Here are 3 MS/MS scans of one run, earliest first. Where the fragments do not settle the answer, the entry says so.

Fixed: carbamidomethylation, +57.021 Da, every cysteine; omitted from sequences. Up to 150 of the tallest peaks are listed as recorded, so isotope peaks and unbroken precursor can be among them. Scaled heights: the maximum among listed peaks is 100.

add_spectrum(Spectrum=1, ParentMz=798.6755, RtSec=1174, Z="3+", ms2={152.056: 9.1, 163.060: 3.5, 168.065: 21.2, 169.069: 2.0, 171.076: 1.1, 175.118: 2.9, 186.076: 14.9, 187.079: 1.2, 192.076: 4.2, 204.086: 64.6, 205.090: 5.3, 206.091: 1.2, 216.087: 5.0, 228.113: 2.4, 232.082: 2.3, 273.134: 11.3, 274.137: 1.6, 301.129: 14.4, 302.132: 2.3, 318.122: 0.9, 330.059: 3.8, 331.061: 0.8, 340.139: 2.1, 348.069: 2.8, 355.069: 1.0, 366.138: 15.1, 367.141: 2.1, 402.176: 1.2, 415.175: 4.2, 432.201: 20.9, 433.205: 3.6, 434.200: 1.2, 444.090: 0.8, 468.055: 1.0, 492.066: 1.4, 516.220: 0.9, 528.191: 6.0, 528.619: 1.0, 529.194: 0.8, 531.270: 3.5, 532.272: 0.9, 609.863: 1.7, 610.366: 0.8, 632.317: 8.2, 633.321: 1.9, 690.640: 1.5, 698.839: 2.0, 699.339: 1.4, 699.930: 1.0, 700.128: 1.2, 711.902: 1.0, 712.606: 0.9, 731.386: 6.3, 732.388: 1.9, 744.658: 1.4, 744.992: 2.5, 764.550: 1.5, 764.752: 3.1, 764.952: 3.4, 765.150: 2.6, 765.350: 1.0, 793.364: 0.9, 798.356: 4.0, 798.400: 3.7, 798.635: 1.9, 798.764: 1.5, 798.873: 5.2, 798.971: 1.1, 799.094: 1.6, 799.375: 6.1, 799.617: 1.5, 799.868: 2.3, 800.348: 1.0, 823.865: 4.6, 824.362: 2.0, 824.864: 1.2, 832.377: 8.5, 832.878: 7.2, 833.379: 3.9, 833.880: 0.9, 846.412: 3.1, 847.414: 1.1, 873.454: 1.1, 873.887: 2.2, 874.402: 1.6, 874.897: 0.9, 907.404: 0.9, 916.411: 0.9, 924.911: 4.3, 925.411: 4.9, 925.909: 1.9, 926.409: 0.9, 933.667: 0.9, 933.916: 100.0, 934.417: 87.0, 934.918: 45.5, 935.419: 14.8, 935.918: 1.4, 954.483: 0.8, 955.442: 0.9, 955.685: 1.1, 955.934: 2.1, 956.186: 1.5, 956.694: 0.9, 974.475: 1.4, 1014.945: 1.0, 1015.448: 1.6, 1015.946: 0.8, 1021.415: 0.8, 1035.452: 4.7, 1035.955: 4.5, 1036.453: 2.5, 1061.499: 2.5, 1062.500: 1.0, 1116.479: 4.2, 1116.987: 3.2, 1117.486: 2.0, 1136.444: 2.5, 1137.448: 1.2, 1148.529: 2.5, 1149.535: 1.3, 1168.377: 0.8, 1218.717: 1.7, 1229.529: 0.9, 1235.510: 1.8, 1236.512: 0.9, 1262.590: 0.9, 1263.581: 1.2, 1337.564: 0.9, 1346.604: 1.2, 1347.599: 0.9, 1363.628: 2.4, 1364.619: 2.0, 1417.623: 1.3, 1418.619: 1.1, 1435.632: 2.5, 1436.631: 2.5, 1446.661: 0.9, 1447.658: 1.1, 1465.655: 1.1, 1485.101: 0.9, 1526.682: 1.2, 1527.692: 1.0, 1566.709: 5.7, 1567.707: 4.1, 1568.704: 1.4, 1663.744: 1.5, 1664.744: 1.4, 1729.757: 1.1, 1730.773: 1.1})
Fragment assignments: 175.12 (y1) | 432.20 (y3) | 531.27 (y4) | 632.32 (y5) | 731.39 (y6) | 846.41 (y7) | 974.48 (y8) | 1061.50 (y9) | 1148.53 (y10) | 1363.63 (y12) | 1526.68 (y13) | 301.13 (b2) | 402.18 (b3) | 415.18 (y3-NH3) | 1346.60 (y12-NH3) | 273.13 (a2) | 168.07 (oxonium HexNAc-2H2O) | 186.08 (oxonium HexNAc-H2O) | 204.09 (oxonium HexNAc) | 366.14 (oxonium HexHexNAc) | 528.19 (oxonium Hex2HexNAc) | 690.64 (Y2+++) | 744.66 (Y3+++) | 832.38 (Y0++) | 933.92 (Y1++) | 1035.45 (Y2++) | 1663.74 (Y0) | 169.07 (oxonium HexNAc-2H2O isotope) | 187.08 (oxonium HexNAc-H2O isotope) | 205.09 (oxonium HexNAc isotope) | 206.09 (oxonium HexNAc 2nd isotope) | 274.14 (a2 isotope) | 302.13 (b2 isotope) | 367.14 (oxonium HexHexNAc isotope) | 433.21 (y3 isotope) | 529.19 (oxonium Hex2HexNAc isotope) | 532.27 (y4 isotope) | 633.32 (y5 isotope) | 732.39 (y6 isotope) | 744.99 (Y3+++ isotope) | 832.88 (Y0++ isotope) | 833.38 (Y0++ 2nd isotope) | 833.88 (Y0++ 3rd isotope) | 847.41 (y7 isotope) | 934.42 (Y1++ isotope) | 934.92 (Y1++ 2nd isotope) | 935.42 (Y1++ 3rd isotope) | 1035.96 (Y2++ isotope) | 1036.45 (Y2++ 2nd isotope) | 1062.50 (y9 isotope) | 1149.54 (y10 isotope) | 1347.60 (y12-NH3 isotope) | 1364.62 (y12 isotope) | 1527.69 (y13 isotope) | 1664.74 (Y0 isotope)
Best candidate: HYTN(+730.26)SSQDVTVPCR, probability 0.90
Chemical formula: C96H152N24O45S
Intensity explained: 74%

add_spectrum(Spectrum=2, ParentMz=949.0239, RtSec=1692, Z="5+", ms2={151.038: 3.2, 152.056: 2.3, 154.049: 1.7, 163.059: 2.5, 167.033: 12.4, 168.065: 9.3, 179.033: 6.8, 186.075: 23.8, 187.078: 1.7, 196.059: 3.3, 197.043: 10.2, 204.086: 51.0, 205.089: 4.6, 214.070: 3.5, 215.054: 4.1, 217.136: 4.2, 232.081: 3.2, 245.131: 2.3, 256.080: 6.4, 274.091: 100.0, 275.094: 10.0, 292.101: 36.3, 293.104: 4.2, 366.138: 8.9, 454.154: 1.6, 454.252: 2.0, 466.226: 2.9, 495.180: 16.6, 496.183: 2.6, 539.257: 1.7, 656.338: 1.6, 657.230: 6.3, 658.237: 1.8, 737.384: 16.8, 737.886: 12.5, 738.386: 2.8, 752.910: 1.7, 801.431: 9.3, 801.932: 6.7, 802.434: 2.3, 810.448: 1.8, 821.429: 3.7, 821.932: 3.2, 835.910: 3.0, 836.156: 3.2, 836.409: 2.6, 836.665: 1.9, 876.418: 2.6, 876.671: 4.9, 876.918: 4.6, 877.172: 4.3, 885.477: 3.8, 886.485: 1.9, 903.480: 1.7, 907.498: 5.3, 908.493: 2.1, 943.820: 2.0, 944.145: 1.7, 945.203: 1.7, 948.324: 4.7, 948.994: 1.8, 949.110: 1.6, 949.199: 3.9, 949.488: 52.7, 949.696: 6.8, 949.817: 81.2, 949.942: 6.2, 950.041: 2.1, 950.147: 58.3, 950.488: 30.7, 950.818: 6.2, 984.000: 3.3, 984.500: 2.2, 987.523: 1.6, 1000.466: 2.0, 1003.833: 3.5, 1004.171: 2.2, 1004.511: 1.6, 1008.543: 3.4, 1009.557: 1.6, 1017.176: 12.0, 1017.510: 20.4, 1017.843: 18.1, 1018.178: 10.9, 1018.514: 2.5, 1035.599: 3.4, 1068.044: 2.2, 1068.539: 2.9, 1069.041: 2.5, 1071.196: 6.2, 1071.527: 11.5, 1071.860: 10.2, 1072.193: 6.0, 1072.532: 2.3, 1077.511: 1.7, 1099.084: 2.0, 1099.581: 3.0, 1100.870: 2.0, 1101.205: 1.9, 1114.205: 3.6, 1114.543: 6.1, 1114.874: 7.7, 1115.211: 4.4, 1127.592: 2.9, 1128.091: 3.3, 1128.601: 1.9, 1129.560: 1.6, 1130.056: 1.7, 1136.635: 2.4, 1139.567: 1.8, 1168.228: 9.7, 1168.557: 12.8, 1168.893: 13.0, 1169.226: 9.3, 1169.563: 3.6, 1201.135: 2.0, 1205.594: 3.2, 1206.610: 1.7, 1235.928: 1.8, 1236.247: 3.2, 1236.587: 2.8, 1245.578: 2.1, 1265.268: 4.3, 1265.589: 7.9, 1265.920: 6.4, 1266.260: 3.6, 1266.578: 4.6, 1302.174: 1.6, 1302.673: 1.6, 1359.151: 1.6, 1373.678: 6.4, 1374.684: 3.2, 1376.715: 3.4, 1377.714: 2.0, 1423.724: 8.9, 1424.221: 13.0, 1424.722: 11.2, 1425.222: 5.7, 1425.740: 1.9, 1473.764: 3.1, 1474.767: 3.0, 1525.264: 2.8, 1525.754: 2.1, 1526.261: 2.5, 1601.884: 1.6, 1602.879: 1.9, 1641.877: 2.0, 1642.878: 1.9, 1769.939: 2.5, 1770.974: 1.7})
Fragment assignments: none
Best candidate: unassigned

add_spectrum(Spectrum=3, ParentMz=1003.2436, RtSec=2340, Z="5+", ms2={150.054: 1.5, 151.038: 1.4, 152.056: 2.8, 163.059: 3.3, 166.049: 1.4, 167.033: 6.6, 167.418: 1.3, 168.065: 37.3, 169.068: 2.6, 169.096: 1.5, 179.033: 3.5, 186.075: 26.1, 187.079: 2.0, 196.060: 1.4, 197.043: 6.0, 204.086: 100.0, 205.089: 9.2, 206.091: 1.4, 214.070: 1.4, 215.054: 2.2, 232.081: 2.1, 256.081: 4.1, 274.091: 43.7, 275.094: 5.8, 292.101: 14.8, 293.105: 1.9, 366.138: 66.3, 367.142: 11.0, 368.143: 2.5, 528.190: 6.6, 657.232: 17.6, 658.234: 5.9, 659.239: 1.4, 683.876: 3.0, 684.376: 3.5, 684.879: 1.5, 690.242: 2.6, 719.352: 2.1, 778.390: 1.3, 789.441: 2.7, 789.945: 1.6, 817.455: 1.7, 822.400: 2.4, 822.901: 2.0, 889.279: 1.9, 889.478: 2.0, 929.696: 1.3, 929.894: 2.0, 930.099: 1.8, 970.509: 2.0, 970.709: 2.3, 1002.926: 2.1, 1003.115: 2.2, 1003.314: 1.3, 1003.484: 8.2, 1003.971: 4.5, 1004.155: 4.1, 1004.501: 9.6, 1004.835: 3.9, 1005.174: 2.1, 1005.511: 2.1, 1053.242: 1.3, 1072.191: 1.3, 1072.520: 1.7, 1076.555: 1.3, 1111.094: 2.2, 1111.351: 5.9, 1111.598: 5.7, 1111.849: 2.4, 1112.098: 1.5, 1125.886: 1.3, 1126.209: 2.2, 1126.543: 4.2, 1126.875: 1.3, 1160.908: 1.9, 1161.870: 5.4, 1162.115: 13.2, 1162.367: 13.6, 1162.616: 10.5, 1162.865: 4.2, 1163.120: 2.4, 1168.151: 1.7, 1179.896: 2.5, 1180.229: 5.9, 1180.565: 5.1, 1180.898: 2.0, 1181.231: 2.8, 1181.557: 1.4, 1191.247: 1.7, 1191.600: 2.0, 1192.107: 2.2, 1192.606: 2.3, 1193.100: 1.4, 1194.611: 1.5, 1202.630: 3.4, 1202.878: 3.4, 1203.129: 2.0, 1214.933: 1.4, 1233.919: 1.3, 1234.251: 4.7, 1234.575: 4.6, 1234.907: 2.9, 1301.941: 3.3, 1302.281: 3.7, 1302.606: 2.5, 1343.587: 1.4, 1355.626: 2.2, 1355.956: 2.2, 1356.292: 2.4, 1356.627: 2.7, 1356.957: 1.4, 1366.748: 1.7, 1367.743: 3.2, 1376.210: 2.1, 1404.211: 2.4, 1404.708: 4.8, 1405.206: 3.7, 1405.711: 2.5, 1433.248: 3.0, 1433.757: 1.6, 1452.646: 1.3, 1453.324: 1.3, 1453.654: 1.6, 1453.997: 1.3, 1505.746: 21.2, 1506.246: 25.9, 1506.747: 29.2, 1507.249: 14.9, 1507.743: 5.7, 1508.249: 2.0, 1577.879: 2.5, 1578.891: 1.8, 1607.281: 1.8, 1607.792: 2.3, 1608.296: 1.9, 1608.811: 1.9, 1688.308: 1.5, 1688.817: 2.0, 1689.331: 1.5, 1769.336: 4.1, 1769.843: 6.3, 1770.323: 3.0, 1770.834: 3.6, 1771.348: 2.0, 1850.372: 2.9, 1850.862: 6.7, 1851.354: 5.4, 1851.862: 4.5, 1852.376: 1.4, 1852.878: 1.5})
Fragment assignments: 817.46 (b7) | 168.07 (oxonium HexNAc-2H2O) | 186.08 (oxonium HexNAc-H2O) | 204.09 (oxonium HexNAc) | 274.09 (oxonium NeuAc-H2O) | 292.10 (oxonium NeuAc) | 366.14 (oxonium HexHexNAc) | 528.19 (oxonium Hex2HexNAc) | 657.23 (oxonium HexHexNAcNeuAc) | 1125.89 (Y3+++) | 1179.90 (Y4+++) | 1233.92 (Y5+++) | 1404.21 (Y0++) | 1505.75 (Y1++) | 1607.28 (Y2++) | 1688.31 (Y3++) | 1769.34 (Y4++) | 1850.37 (Y5++) | 169.07 (oxonium HexNAc-2H2O isotope) | 187.08 (oxonium HexNAc-H2O isotope) | 205.09 (oxonium HexNAc isotope) | 206.09 (oxonium HexNAc 2nd isotope) | 275.09 (oxonium NeuAc-H2O isotope) | 293.11 (oxonium NeuAc isotope) | 367.14 (oxonium HexHexNAc isotope) | 368.14 (oxonium HexHexNAc 2nd isotope) | 658.23 (oxonium HexHexNAcNeuAc isotope) | 659.24 (oxonium HexHexNAcNeuAc 2nd isotope) | 1180.23 (Y4+++ isotope) | 1180.57 (Y4+++ 2nd isotope) | 1180.90 (Y4+++ 3rd isotope) | 1234.25 (Y5+++ isotope) | 1234.58 (Y5+++ 2nd isotope) | 1234.91 (Y5+++ 3rd isotope) | 1404.71 (Y0++ isotope) | 1405.21 (Y0++ 2nd isotope) | 1405.71 (Y0++ 3rd isotope) | 1506.25 (Y1++ isotope) | 1506.75 (Y1++ 2nd isotope) | 1507.25 (Y1++ 3rd isotope) | 1607.79 (Y2++ isotope) | 1608.30 (Y2++ 2nd isotope) | 1608.81 (Y2++ 3rd isotope) | 1688.82 (Y3++ isotope) | 1689.33 (Y3++ 2nd isotope) | 1769.84 (Y4++ isotope) | 1850.86 (Y5++ isotope) | 1851.35 (Y5++ 2nd isotope) | 1851.86 (Y5++ 3rd isotope)
Best candidate: LEPVHLQLQCMSQEQLAQVAAN(+2204.77)ATK, probability 0.90
Chemical formula: C203H335N41O100S2
Intensity explained: 65%

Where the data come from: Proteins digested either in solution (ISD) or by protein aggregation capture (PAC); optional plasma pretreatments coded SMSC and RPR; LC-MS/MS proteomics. Protease: trypsin. The experiment used HCD for fragmentation.